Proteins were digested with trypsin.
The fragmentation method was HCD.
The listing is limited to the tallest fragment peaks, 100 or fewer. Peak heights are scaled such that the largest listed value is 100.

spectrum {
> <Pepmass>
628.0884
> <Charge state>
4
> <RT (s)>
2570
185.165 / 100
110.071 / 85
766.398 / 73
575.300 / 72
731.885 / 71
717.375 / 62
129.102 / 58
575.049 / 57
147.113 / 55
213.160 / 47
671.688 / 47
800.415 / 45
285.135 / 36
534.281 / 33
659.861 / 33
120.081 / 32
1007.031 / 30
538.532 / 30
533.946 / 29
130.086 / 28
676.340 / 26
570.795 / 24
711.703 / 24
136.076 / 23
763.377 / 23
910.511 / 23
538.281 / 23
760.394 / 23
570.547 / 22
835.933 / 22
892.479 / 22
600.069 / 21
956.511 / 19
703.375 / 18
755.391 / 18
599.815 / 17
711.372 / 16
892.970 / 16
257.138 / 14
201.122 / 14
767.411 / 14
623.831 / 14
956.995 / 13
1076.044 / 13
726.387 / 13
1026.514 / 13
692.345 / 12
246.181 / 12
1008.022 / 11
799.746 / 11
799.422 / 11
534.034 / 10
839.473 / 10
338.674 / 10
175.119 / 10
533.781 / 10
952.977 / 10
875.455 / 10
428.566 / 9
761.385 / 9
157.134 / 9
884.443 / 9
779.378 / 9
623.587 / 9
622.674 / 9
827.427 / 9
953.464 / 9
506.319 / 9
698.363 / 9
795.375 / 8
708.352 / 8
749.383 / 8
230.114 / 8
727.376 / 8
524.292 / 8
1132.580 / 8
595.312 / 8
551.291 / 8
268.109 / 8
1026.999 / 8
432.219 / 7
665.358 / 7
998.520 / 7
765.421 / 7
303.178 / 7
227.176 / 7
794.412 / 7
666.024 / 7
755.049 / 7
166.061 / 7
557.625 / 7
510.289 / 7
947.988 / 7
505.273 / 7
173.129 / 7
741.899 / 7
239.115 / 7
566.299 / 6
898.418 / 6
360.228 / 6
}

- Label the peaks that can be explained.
  y1 147.113, y2 246.181, y6 665.358, y7 794.412, y12 2+ 659.861, y13 2+ 703.375, y14 2+ 731.885, y15 2+ 800.415, y15 3+ 533.946, y16 2+ 835.933, y16 3+ 557.625, y17 2+ 892.479, y17 3+ 595.312, y18 2+ 956.511, y19 2+ 1007.031, y19 3+ 671.688, y20 4+ 538.281, y21 3+ 766.398, y21 4+ 575.049, y22 3+ 799.422, y22 4+ 599.815, b2 213.160, b3 360.228, b6 726.387, b7 839.473, b8 910.511, b9 2+ 524.292, b20 3+ 717.375, b21 2+ 1132.580, b21 3+ 755.391, y1-H2O 129.102, y1-NH3 130.086, y16-NH3 2+ 827.427, y18-NH3 2+ 947.988, y19-NH3 2+ 998.520, a2 185.165, parent-H2O 4+ 623.587, parent-NH3 4+ 623.831, TQ internal 230.114, HT internal 239.115, FH-CO internal 257.138, FH internal 285.135, immonium H 110.071, immonium F 120.081, y15 3+ 13C 534.281, y20 4+ 13C 538.532, y21 4+ 13C 575.300, y22 4+ 13C 600.069

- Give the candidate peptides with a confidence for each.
  LVFHTQLAHGSPTGRIEGFTNVK 99%